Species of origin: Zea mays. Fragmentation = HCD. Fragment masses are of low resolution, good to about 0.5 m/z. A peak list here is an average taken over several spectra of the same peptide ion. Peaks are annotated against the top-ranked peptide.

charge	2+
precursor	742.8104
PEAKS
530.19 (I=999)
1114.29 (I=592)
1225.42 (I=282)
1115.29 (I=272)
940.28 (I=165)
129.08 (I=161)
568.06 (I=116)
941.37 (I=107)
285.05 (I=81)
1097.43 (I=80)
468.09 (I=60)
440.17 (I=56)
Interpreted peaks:
940.28 → y(8)+
1114.29 → y(10)+
1097.43 → y(10)-NH3+
1225.42 → y(11)-NH3+
440.17 → b(4)-H2O+
941.37 → y(8)+ isotope
1115.29 → y(10)+ isotope
Plausible peptides:
1) IEQSSDDEGDFSR	60%